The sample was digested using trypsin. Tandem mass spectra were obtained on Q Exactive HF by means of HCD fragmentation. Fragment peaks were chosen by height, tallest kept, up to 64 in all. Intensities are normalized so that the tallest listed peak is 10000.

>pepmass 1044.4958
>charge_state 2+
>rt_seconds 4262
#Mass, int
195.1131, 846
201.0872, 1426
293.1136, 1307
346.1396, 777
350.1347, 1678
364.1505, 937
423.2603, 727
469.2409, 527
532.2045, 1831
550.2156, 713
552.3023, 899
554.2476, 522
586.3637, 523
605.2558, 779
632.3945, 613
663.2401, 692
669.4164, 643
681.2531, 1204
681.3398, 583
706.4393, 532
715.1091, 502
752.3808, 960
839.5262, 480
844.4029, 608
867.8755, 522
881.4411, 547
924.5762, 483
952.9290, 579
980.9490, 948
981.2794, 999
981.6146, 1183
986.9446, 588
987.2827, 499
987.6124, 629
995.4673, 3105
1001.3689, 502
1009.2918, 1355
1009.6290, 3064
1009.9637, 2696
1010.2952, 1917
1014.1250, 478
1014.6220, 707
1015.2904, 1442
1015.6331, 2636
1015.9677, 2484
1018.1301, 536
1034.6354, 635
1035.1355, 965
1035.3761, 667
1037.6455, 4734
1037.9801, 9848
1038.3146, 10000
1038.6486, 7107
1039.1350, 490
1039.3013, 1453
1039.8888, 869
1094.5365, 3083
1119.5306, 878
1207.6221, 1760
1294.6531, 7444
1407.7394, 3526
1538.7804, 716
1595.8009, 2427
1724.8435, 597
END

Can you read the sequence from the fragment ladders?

Precursor at m/z 1044.4958 and 2+, hence neutral mass 2086.977 Da.

y series | from C-terminus | start H2O + H+ (19.018):
y? 423.2603: +404.2425 = a stretch that the mass alone does not identify
y? 552.3023: +129.0420 = E
y? 681.3398: +129.0375 = E
y? 752.3808: +71.0410 = A
y? 995.4673: +243.0865 = a gap that may be D + Q, or E + N, or G + W (this step gives no order)
y? 1094.5365: +99.0692 = V
y? 1207.6221: +113.0856 = L/I
y? 1294.6531: +87.0310 = S
y? 1407.7394: +113.0863 = L/I
y? 1538.7804: +131.0410 = M
y? 1595.8009: +57.0205 = G
y? 1724.8435: +129.0426 = E
How far from the last y ion to MH+? 363.14 = a stretch that the mass alone does not identify

b ladder, starting at 1.007 for a proton, read from the N-terminus:
b2 201.0872: +200.0799 = a gap that may be A + E (this step gives no order)
b3 364.1505: +163.0633 = Y
b? 550.2156: +186.0651 = a gap that may be W, or A + D, or E + G (this step gives no order)
b? 681.2531: +131.0375 = M

Combined: {200.0799}YEGMLSLV{243.0865}AEE{404.2425}. These steps give only the mass of each gap. Mass does not tell L from I, so L stands for either.

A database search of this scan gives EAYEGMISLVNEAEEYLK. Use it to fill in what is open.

EA weighs 200.080, for the gap of 200.0799.
NE weighs 243.086, for the gap of 243.0865.
YLK weighs 404.242, for the gap of 404.2425.
Peptide mass: 2086.977 Da (calculated).

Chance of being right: 99%
Fragment assignments:
201.0872: b2
346.1396: b3-H2O
350.1347: YEG internal
364.1505: b3
423.2603: y3
532.2045: b5-H2O
550.2156: b5
552.3023: y4
663.2401: b6-H2O
681.2531: b6
681.3398: y5
752.3808: y6
995.4673: y8
1094.5365: y9
1207.6221: y10
1294.6531: y11
1407.7394: y12
1538.7804: y13
1595.8009: y14
1724.8435: y15